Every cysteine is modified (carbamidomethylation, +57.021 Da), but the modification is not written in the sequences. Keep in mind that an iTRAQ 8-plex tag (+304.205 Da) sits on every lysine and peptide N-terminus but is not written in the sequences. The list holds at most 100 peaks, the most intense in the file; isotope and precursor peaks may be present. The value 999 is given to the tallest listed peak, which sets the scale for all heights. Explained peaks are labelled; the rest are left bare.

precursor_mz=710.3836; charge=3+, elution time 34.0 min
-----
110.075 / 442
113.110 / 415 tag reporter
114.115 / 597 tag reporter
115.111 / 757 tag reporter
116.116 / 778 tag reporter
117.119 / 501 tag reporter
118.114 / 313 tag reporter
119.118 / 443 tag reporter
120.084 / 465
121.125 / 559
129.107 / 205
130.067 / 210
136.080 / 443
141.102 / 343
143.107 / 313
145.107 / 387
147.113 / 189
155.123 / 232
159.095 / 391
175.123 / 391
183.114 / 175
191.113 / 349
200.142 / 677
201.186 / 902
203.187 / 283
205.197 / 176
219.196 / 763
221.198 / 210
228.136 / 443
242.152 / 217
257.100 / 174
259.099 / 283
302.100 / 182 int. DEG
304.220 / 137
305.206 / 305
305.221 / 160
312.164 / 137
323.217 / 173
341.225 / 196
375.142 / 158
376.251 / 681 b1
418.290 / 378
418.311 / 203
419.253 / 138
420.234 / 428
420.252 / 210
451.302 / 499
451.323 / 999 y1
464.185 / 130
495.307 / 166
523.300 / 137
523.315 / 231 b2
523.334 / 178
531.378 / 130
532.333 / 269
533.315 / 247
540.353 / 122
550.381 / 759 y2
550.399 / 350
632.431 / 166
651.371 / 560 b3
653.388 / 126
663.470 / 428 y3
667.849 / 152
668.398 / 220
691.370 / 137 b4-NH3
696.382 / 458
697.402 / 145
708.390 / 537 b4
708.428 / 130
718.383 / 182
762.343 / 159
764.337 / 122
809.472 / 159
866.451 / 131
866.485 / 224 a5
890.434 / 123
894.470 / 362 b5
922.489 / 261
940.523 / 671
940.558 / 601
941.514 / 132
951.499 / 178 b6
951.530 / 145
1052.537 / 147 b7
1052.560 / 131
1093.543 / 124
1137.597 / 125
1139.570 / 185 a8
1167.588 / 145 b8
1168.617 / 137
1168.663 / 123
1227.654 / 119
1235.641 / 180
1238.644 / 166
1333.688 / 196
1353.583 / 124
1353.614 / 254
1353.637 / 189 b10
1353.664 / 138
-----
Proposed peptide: AFQGWGTDEGLIVK
Certainty: confident
Calculated monoisotopic mass: 2128.1778 Da; Precursor error: -22.9 ppm; Matched intensity: 33%; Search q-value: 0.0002; Observed mass: 2128.129 Da; Residues the ladder does not order: E9-G10

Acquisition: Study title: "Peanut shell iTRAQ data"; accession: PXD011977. The sample was obtained from Arachis hypogaea. The sample: run type: fraction series; material: shell; extract: high-pH reversed-phase peptide fraction; itraq channels: mixed treatment conditions. The digest was prepared with trypsin. Which instrument? TripleTOF 5600.